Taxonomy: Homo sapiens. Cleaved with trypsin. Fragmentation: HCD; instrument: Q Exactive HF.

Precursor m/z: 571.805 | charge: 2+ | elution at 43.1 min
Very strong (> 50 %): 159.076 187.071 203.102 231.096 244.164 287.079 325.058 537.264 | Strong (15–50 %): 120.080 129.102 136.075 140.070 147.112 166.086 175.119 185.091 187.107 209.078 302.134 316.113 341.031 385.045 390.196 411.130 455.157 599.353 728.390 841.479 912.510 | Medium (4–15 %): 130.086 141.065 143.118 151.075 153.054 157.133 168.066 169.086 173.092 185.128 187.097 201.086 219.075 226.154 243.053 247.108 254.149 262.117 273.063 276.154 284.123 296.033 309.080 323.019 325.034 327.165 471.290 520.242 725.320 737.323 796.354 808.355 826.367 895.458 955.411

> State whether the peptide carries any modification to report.
No, nothing to report.

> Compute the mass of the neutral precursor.
With 1.00728 as the proton mass, (m/z − 1.00728) × 2 = 1141.595 Da.

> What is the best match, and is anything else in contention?
TEALEQGGLPK [0.99]

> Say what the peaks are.
231.096: b2
203.102: a2
244.164: y2
912.510: y9
302.134: b3
728.390: y7
147.112: y1
841.479: y8
129.102: y1-H2O
599.353: y6
471.290: y5
226.154: y2-H2O
284.123: b3-H2O
130.086: y1-NH3

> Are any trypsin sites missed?
No, none.

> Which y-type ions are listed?
y1, y2, y5, y6, y7, y8 and y9.

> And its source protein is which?
Cyclin-dependent kinase 7 (CDK7, P50613), residues 332 to 342.

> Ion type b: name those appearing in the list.
b2 and b3.